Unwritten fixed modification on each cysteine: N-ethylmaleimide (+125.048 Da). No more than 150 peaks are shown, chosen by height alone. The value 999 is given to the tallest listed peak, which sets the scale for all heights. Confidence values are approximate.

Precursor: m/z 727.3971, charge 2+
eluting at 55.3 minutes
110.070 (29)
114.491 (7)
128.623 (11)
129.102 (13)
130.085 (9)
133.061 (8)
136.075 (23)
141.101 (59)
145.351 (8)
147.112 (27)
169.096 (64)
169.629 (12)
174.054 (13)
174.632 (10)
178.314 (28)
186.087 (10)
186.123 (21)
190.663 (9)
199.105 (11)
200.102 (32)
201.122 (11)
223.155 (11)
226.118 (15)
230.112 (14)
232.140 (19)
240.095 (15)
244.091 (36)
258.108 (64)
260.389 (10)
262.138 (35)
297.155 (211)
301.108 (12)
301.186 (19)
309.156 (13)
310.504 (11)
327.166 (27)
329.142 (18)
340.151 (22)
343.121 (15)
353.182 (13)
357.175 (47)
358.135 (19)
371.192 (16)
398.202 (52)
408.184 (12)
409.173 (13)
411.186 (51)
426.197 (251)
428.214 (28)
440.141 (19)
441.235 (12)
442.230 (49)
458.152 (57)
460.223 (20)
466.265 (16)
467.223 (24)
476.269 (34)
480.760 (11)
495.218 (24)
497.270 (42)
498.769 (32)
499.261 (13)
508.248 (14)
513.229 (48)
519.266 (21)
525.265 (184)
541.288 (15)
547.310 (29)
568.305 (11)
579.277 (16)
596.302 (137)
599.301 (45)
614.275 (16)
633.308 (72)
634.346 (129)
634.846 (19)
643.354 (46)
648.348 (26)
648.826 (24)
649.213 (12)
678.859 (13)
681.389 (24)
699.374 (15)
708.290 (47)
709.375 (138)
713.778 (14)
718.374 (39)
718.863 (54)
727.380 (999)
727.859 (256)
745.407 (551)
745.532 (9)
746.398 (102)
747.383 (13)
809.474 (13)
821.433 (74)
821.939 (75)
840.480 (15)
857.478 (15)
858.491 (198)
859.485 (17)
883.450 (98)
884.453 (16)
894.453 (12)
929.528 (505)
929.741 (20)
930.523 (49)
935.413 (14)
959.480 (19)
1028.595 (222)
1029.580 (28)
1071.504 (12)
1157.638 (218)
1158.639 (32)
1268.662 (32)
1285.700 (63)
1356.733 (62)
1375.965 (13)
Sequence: PAQEVALPTATLDK (secure, 99%)
Modifications: none; Chemical formula: C64H108N16O22; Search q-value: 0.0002; Stretches of unproven order: T11-L12
Explained peaks:
y_1: 147.112
y_2: 262.138
y_4: 476.269
y_5: 547.310
y_6: 648.348
y_7: 745.407
y_8: 858.491
y_9: 929.528
y_10: 1028.595
y_11: 1157.638
y_12: 1285.700
y_12^2: 643.354
y_13: 1356.733
b_2: 169.096
b_3: 297.155
b_4: 426.197
b_5: 525.265
b_6: 596.302
y_1-18: 129.102
y_1-17: 130.085
y_8-18: 840.480
y_12-17: 1268.662
y_12-18^2: 634.346
b_4-18: 408.184
b_4-17: 409.173
b_6-17: 579.277
a_2: 141.101
a_4: 398.202
a_5: 497.270
a_6: 568.305
int(PT): 199.105
int(AQ): 200.102
int(QE-28): 230.112
int(QE-18): 240.095
int(QE): 258.108
int(AQE): 329.142
int(QEV): 357.175
int(PTAT): 371.192
int(AQEV): 428.214
int(PTATLD): 599.301
y_12-18^2 isotope: 634.846
y_9 isotope: 930.523
y_11 isotope: 1158.639

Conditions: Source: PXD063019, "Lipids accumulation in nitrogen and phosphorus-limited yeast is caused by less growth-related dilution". The study's record names Yarrowia lipolytica and Rhodotorula toruloides. For digestion, trypsin was used. Frag. method: HCD.